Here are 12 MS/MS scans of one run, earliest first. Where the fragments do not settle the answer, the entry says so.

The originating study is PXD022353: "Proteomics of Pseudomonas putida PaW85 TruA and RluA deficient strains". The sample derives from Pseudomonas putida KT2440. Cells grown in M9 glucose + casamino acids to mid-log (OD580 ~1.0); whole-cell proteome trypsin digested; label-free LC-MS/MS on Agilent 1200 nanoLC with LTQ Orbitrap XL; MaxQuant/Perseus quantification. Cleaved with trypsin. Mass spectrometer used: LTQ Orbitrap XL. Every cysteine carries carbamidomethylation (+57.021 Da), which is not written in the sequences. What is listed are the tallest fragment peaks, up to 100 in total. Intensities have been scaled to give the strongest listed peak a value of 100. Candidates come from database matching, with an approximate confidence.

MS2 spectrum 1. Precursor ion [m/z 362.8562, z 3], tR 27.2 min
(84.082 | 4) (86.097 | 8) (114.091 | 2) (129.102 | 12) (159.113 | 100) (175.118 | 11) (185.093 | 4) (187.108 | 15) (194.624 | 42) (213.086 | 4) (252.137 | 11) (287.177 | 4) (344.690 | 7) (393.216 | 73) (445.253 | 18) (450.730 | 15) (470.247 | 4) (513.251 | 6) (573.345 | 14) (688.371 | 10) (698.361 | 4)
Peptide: SVDPDKAQAR (confidence 99%)
Elemental formula: C44H75N15O17; Calculated mass: 1085.5465 Da; Precursor mass error: +0.2 ppm; Measured neutral mass: 1085.547 Da
Identified fragments: 84.082 [imm K-NH3]; 159.113 [a2]; 175.118 [y1]; 185.093 [int. DP-CO]; 187.108 [b2]; 213.086 [int. DP]; 287.177 [y5^2]; 344.690 [y6^2]; 393.216 [y7^2]; 445.253 [y4]; 450.730 [y8^2]; 573.345 [y5]; 688.371 [y6]

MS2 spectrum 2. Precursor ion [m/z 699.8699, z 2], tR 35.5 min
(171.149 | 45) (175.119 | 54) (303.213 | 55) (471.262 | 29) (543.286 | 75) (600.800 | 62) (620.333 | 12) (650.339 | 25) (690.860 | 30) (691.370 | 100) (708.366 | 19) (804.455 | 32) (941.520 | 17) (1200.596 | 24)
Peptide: VVDGSHLASTEKR (confidence 99%)
Elemental formula: C58H99N19O21; Calculated mass: 1397.7263 Da; Precursor mass error: -0.7 ppm; Measured neutral mass: 1397.725 Da
Identified fragments: 171.149 [a2]; 175.119 [y1]; 303.213 [y2]; 471.262 [y8^2]; 543.286 [y10^2]; 600.800 [y11^2]; 620.333 [y5]; 650.339 [y12^2]; 690.860 [precursor-H2O^2]; 691.370 [y6]; 708.366 [b7]; 804.455 [y7]; 941.520 [y8]; 1200.596 [y11]

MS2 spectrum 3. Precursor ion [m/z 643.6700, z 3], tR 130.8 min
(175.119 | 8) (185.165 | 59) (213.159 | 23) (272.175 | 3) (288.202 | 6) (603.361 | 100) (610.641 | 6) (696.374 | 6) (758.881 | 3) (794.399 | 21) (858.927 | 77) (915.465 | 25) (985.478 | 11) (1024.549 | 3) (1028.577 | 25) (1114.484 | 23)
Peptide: VLEAFRHEQTDPAIFR (confidence 60%); alternatively VIEAFRHEQTDPAIFR (confidence 25%)
The sequence fits with Ile and with Leu.
Measured neutral mass: 1927.988 Da
Identified fragments (first sequence): 175.119 [y1]; 185.165 [a2]; 213.159 [b2]; 603.361 [y5]; 758.881 [y12^2]; 794.399 [y13^2]; 858.927 [y14^2]; 915.465 [y15^2]

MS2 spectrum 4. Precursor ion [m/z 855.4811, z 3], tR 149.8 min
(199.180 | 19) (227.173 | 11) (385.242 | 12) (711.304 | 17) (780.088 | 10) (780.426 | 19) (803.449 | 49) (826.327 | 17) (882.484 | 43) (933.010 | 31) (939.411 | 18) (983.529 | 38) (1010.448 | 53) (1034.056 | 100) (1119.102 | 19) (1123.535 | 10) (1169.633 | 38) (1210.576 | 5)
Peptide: ILTGITTTGTPHLGNYAGAIRPAIR (confidence 90%)
Elemental formula: C114H190N34O33; Calculated mass: 2563.4235 Da; Precursor mass error: -0.8 ppm; Measured neutral mass: 2563.421 Da
Identified fragments: 199.180 [a2]; 227.173 [b2]; 385.242 [b4]; 780.088 [y23^3]; 780.426 [y23^3 M+1]; 803.449 [y15^2]; 882.484 [y17^2]; 933.010 [y18^2]; 983.529 [y19^2]; 1034.056 [y20^2]; 1119.102 [y22^2]; 1169.633 [y23^2]
Likely co-fragmented peptide: VALDTSIALDGYDSNR (2+), giving 711.304 [y6]; 826.327 [y7]; 939.411 [y8]; 1010.448 [y9]; 1123.535 [y10]

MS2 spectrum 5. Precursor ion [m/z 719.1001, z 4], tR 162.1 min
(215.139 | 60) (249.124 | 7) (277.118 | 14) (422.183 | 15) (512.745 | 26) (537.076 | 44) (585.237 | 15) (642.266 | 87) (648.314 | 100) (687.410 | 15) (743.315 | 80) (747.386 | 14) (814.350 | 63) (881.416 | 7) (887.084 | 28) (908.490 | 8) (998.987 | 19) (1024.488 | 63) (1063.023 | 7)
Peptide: TIFEQSWATKLDKDGEPLATGYSCR (confidence 90%)
Elemental formula: C126H193N33O42S; Calculated mass: 2872.3702 Da; Precursor mass error: +0.4 ppm; Measured neutral mass: 2872.371 Da
Identified fragments: 215.139 [b2]; 249.124 [int. FE-CO]; 277.118 [int. FE]; 422.183 [y3]; 512.745 [y9^2]; 585.237 [y4]; 642.266 [y5]; 743.315 [y6]; 814.350 [y7]; 887.084 [y23^3]; 1024.488 [y9]

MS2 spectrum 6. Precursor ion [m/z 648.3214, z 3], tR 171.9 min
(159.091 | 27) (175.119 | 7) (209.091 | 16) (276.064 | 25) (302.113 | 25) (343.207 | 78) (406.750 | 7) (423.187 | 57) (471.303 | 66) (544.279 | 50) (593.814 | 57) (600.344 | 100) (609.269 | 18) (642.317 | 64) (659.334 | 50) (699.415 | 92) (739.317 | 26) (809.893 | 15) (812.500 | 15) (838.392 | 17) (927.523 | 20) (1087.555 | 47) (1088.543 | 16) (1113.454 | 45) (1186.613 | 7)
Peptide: QPVDWMVCDIVEKPAR (confidence 99%)
Elemental formula: C85H135N23O25S2; Calculated mass: 1941.9441 Da; Precursor mass error: -0.9 ppm; Measured neutral mass: 1941.942 Da
Identified fragments: 159.091 [imm W]; 175.119 [y1]; 209.091 [b2-NH3]; 276.064 [int. CD]; 302.113 [int. DW]; 343.207 [y3]; 406.750 [y7^2]; 423.187 [b4-NH3]; 471.303 [y4]; 544.279 [y9^2]; 593.814 [y10^2]; 600.344 [y5]; 609.269 [b5-NH3]; 642.317 [precursor-H2O^3]; 659.334 [y11^2]; 699.415 [y6]; 739.317 [b6-H2O]; 809.893 [y13^2]; 812.500 [y7]; 838.392 [b7-H2O]; 927.523 [y8]; 1087.555 [y9]; 1113.454 [b9-H2O]; 1186.613 [y10]

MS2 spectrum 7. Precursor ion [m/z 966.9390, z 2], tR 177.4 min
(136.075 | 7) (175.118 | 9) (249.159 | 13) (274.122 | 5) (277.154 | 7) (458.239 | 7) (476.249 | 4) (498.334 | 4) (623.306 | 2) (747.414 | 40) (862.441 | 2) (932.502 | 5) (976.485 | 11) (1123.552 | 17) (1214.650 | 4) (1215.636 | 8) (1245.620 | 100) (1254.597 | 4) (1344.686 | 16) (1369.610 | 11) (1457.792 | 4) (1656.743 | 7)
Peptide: IYSAEDMFNDPQYLAR (confidence 99%)
Elemental formula: C86H125N21O28S; Calculated mass: 1931.8724 Da; Precursor mass error: -4.6 ppm; Measured neutral mass: 1931.863 Da
Identified fragments: 136.075 [imm Y]; 175.118 [y1]; 249.159 [a2]; 277.154 [b2]; 476.249 [int. QYLA]; 747.414 [y6]; 862.441 [y7]; 976.485 [y8]; 1123.552 [y9]; 1254.597 [y10]; 1369.610 [y11]; 1656.743 [y14]

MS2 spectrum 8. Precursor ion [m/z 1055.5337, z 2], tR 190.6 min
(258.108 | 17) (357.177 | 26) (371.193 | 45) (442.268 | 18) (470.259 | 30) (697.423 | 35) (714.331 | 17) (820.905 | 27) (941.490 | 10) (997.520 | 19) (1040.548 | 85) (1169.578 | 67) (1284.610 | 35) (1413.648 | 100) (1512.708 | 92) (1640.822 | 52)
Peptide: IGEAVKVEDGDAVIFMNFR (confidence 90%)
Elemental formula: C94H148N24O29S; Calculated mass: 2109.0565 Da; Precursor mass error: -1.7 ppm; Measured neutral mass: 2109.053 Da
Identified fragments: 258.108 [int. GEA]; 357.177 [int. GEAV]; 371.193 [b4]; 442.268 [a5]; 470.259 [b5]; 697.423 [b7]; 714.331 [y5]; 820.905 [y14^2]; 941.490 [b9]; 997.520 [y8]; 1169.578 [y10]; 1284.610 [y11]; 1413.648 [y12]; 1512.708 [y13]; 1640.822 [y14]

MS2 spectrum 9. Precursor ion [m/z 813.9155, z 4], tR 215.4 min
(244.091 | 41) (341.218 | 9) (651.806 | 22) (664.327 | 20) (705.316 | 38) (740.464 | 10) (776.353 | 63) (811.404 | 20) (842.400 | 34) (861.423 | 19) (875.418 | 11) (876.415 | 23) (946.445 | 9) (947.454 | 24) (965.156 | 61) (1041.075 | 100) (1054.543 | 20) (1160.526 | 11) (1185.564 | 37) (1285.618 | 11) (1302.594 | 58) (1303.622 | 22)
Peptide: ADAYGHGIGLVMPSIIAQGVPCVAVASNEEAR (confidence 60%)
Measured neutral mass: 3251.633 Da
Identified fragments: 341.218 [int. GIGL]; 651.806 [y12^2]; 705.316 [y6]; 776.353 [y7]; 875.418 [y8]; 946.445 [y9]; 1054.543 [b11]; 1185.564 [b12]; 1302.594 [y12]

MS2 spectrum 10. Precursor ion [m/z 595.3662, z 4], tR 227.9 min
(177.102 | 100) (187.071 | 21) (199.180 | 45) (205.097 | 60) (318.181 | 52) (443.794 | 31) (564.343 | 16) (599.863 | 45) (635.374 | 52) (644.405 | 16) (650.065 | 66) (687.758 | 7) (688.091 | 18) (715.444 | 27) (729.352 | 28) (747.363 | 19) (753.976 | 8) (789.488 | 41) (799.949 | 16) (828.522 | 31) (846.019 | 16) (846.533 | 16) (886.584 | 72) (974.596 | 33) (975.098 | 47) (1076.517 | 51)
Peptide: GFLIGSIIAHQLNKPLILFRK (confidence 90%)
Elemental formula: C114H188N30O25; Calculated mass: 2377.4362 Da; Precursor mass error: -0.2 ppm; Measured neutral mass: 2377.436 Da
Identified fragments: 177.102 [a2]; 205.097 [b2]; 318.181 [b3]; 443.794 [y7^2]; 564.343 [y14^3]; 650.065 [y17^3]; 687.758 [y18^3]; 753.976 [y12^2]; 789.488 [y13^2]; 846.019 [y14^2]; 886.584 [y7]; 974.596 [y17^2]; 975.098 [y17^2 M+1]

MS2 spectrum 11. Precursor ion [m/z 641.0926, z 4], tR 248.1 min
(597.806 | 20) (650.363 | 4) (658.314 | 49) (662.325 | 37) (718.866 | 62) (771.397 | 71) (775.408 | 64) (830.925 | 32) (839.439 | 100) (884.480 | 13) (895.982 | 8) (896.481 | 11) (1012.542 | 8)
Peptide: KGATGENLLQLLECRLDNVVYR (confidence 90%)
Elemental formula: C110H185N33O35S; Calculated mass: 2560.3432 Da; Precursor mass error: -0.7 ppm; Measured neutral mass: 2560.341 Da
Identified fragments: 597.806 [y9^2]; 650.363 [y5]; 658.314 [b7]; 662.325 [y10^2]; 718.866 [y11^2]; 771.397 [b8]; 775.408 [y12^2]; 830.925 [y13-NH3^2]; 839.439 [y13^2]; 884.480 [b9]; 895.982 [y14^2]; 896.481 [y14^2 M+1]; 1012.542 [b10]

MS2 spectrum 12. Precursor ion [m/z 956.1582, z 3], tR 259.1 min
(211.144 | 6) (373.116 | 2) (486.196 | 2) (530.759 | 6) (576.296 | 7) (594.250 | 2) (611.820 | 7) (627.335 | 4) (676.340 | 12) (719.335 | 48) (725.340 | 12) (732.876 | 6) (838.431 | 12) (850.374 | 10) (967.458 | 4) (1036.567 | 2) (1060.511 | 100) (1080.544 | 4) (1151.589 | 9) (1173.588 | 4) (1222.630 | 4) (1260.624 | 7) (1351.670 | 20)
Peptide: EGEPQALLELAAELAASLPLMPCDISK (confidence 90%)
Elemental formula: C125H208N30O42S2; Calculated mass: 2865.4504 Da; Precursor mass error: +0.8 ppm; Measured neutral mass: 2865.453 Da
Identified fragments: 211.144 [int. LP]; 373.116 [int. PCD]; 486.196 [int. PCDI]; 530.759 [y9^2]; 594.250 [b6-H2O]; 719.335 [y6]; 725.340 [b7]; 838.431 [b8]; 850.374 [y7]; 967.458 [b9]; 1060.511 [y9]; 1080.544 [b10]; 1151.589 [b11]; 1173.588 [y10]; 1222.630 [b12]; 1260.624 [y11]; 1351.670 [b13]